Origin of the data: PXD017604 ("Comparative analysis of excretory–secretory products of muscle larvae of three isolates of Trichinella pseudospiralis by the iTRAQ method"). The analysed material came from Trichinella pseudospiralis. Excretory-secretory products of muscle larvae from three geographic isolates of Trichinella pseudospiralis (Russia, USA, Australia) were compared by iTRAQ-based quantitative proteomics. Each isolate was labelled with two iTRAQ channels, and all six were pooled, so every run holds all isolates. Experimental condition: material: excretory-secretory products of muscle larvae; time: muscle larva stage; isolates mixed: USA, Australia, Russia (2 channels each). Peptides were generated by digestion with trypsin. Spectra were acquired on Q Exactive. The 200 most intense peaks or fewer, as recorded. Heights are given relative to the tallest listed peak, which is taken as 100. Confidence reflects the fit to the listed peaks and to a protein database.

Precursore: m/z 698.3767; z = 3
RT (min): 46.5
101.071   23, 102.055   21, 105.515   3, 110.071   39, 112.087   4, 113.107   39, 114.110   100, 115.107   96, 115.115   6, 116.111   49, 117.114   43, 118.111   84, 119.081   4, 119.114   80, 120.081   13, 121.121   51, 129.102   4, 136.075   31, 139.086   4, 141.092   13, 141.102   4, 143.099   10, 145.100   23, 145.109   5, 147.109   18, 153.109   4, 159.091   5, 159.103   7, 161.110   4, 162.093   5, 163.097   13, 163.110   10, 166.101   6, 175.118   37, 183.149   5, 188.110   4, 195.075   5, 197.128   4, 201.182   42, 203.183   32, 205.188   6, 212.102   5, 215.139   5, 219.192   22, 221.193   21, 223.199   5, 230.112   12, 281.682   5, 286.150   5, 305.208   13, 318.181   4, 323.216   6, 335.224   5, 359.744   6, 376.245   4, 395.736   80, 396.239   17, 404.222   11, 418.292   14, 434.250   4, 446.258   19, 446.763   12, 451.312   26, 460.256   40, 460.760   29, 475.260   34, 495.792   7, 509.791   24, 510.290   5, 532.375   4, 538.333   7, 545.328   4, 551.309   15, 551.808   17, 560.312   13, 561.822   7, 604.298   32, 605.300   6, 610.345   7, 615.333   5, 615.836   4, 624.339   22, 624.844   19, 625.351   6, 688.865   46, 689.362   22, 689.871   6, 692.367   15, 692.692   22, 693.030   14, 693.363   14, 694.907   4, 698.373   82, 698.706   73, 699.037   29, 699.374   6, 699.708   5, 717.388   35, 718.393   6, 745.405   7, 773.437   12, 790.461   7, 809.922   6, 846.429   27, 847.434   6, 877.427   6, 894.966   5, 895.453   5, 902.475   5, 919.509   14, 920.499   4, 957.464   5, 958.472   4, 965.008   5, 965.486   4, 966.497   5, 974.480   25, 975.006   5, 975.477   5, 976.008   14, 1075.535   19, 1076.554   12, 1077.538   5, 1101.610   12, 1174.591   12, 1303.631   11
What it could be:
1) [+304.2054]-TRLDEVTQELEATQR (confidence 99%)
PTMs: an iTRAQ 8-plex tag on the N-terminus; Formula: C80[13C]7H149N26[15N]O32; Theoretical neutral mass: 2092.1067 Da; Mass error: +0.7 ppm; Protein: Paramyosin (unc-15, A0A0V1FHT0); Position in protein: 431-445; Taxon: Trichinella pseudospiralis; Stretches of unproven order: T1-R2, L3-D4, T13-Q14
Assigned peaks:
  101.07 imm(Q)
  102.06 imm(E)
  112.09 imm(R-NH3)
  113.11 reporter
  114.11 reporter
  115.11 reporter
  115.12 reporter
  116.11 reporter
  117.11 reporter
  118.11 reporter
  119.11 reporter
  121.12 reporter
  175.12 y1+
  212.10 int. TQ-H2O
  230.11 int. TQ
  281.68 b2++
  286.15 y2-NH3+
  305.21 tag ion
  395.74 b4++
  396.24 b4++ iso1
  404.22 y3+
  460.26 b5++
  460.76 b5++ iso1
  475.26 y4+
  509.79 b6++
  510.29 b6++ iso1
  545.33 b2-NH3+
  551.31 b7-H2O++
  551.81 b7-NH3++
  560.31 b7++
  604.30 y5+
  605.30 y5+ iso1
  615.33 b8-H2O++
  615.84 b8-H2O++ iso1
  624.34 b8++
  624.84 b8++ iso1
  625.35 b8++ iso2
  688.87 b9++
  689.36 b9++ iso1
  692.37 prec-H2O+++
  692.69 prec-NH3+++
  693.03 prec-NH3+++ iso1
  693.36 prec-NH3+++ iso2
  698.37 prec+++
  698.71 prec+++ iso1
  699.04 prec+++ iso2
  699.37 prec+++ iso3
  717.39 y6+
  718.39 y6+ iso1
  745.41 b10++
  773.44 b4-NH3+
  790.46 b4+
  809.92 b11++
  846.43 y7+
  847.43 y7+ iso1
  902.48 b5-NH3+
  919.51 b5+
  957.46 y8-NH3+
  958.47 y8-NH3+ iso1
  974.48 y8+
  975.48 y8+ iso1
  1075.54 y9+
  1101.61 b7-H2O+
  1174.59 y10+
  1303.63 y11+